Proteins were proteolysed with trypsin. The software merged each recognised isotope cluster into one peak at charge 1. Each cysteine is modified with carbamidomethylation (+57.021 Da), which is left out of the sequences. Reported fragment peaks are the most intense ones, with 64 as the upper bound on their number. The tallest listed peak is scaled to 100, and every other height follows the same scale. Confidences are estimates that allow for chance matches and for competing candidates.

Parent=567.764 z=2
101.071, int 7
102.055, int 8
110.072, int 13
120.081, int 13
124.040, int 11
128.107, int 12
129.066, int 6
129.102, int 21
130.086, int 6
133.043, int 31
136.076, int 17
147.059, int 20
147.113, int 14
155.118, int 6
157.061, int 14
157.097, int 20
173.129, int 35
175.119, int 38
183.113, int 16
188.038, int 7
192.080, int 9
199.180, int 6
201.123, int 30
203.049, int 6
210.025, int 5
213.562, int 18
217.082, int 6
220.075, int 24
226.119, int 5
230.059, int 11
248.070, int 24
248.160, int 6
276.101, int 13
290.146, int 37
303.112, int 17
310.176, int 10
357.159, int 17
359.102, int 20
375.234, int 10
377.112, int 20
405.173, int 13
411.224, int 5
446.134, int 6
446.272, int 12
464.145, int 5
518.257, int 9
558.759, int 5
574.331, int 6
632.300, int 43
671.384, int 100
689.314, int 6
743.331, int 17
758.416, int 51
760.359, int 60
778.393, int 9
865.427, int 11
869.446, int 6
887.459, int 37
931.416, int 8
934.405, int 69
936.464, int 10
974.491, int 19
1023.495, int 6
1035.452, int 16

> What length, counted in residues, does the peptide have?
It contains 10 residues.

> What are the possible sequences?
  CSESPQASLR (99%)

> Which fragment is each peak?
y1 (175.12), y3 (375.23), y4 (446.27), y5 (574.33), y6 (671.38), y7 (758.42), y8 (887.46), y9 (974.49), b2 (248.07), b3 (377.11), b4 (464.15), y8-H2O (869.45), b2-H2O (230.06), b3-H2O (359.10), b4-H2O (446.13), a1 (133.04), a2 (220.08), precursor-H2O++ (558.76), Imm-Q (101.07), Imm-E (102.06)